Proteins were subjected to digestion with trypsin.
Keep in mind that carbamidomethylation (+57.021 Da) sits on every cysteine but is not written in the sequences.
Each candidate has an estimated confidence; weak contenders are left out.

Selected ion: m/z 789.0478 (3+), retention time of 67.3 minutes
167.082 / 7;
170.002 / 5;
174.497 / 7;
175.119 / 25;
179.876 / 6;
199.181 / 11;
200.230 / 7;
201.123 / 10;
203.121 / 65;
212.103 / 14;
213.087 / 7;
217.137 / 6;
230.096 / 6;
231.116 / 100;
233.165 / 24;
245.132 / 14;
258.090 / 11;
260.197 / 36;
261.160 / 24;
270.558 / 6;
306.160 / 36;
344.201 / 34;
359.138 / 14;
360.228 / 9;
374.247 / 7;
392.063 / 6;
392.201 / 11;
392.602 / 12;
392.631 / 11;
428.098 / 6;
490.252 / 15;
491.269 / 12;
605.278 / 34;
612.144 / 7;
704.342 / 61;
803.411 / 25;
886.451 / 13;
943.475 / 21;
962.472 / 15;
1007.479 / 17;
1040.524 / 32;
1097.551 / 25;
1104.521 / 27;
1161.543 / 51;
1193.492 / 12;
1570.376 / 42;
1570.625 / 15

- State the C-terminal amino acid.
  Lysine, written K.

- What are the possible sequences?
  VMLFLGGPCTQGPGM(ox)VVDDDLK
Certainty: 99%
Close rivals: none in contention

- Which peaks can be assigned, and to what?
  203.121 a2 | 212.103 internal GGP | 217.137 internal ML-CO | 230.096 internal PC-CO | 231.116 b2 | 233.165 internal LF-CO | 245.132 internal ML | 258.090 internal PC | 260.197 y2 | 261.160 internal LF | 344.201 b3 | 359.138 internal PCT | 374.247 internal LFL | 392.201 internal MLF | 490.252 y4 | 491.269 b4 | 605.278 y5 | 704.342 y6 | 803.411 y7 | 886.451 y8-CH4SO | 943.475 y9-CH4SO | 1007.479 y9 | 1040.524 y10-CH4SO | 1097.551 y11-CH4SO | 1104.521 y10 | 1161.543 y11

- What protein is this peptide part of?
  Protein transport protein SEC23 (A0A3Q0KJQ2), residues 308 to 329 (other genes whose proteins hold it: 1).

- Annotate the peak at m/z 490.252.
  Identity of m/z 490.252: y4 - the last 4 residues (DDLK), charge 1+.